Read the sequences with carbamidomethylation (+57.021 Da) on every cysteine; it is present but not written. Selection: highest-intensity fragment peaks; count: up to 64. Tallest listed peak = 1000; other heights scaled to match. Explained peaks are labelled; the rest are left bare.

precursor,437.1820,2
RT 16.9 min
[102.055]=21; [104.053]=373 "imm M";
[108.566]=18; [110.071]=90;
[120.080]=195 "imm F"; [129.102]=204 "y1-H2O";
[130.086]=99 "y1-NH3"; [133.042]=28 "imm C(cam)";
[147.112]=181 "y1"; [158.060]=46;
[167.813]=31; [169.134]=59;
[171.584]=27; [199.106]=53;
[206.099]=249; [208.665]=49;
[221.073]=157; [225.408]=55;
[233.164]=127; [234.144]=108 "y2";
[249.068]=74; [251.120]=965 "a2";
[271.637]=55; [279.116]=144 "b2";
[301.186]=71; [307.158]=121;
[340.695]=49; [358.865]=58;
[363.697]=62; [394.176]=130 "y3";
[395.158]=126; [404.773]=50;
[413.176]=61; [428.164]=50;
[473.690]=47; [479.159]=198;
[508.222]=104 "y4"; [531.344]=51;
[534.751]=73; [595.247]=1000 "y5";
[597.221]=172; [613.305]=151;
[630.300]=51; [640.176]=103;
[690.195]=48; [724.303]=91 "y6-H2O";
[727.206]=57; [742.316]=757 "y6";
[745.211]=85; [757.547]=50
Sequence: MFSNCSK
Estimated probability: 99%
Other contenders: n/a
Elemental formula: C35H56N10O12S2
Calculated mass: 872.3521 Da
Matched intensity: 61%
Bonds covered: 6 of 6
Precursor neutral mass: 872.349 Da
Order not fixed by the main ion series: none

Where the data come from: Sample conditions: run type: standard. The technique used to fragment the peptides was HCD. Origin: chemical peptide synthesis.